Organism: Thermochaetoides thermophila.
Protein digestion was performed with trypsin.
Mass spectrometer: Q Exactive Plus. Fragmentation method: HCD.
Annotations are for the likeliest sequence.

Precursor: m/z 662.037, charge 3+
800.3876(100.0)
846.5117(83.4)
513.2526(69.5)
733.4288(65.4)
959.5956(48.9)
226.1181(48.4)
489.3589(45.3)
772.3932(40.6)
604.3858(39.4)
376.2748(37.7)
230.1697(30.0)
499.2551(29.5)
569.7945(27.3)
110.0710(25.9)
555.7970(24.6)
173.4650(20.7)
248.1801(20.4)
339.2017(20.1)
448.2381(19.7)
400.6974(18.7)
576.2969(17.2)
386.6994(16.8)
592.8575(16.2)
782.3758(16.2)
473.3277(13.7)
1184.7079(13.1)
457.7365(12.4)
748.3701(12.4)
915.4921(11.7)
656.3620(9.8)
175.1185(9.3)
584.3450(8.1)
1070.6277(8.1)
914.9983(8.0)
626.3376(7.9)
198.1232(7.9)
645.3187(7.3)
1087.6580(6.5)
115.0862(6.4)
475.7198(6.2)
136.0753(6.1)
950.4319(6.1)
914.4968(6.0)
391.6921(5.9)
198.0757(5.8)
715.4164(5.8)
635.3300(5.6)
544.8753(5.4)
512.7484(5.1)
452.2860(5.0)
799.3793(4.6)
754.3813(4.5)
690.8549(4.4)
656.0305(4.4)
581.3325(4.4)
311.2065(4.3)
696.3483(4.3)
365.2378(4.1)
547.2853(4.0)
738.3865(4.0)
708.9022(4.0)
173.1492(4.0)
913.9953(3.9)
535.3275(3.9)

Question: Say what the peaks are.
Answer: 110.07 imm(H), 198.12 int. PQ-CO, 226.12 int. PQ, 230.17 whole tag, 339.20 int. PQI, 376.27 y1, 391.69 b4-H2O++, 400.70 b4++, 448.24 b1, 452.29 int. PQIL, 489.36 y2, 513.25 b6++, 535.33 y7-H2O++, 569.79 b7++, 576.30 b2, 581.33 int. PQILE, 584.35 y8-NH3++, 592.86 y8++, 604.39 y3, 626.34 b8++, 635.33 a3, 645.32 b3-H2O, 656.03 precursor-H2O+++, 656.36 precursor-NH3+++, 690.85 b9++, 715.42 y4-H2O, 733.43 y4, 748.37 b10++, 772.39 a4, 782.38 b4-H2O, 800.39 b4, 846.51 y5, 959.60 y6, 1070.63 y7-NH3, 1087.66 y7, 1184.71 y8

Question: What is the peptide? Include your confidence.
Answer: (+229.16)-W(+31.99)QSHPQILEDLK(+229.16)
Confidence: 0.90

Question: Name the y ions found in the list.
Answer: y1, y2, y3, y4, y5, y6, y7 and y8.

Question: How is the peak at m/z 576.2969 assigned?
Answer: m/z 576.2969 is labelled b2, which refers to the first 2 residues (WQ), charge 1+.

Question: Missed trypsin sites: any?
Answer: It has none.

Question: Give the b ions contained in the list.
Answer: b1, b2, b4, b6, b7, b8, b9 and b10.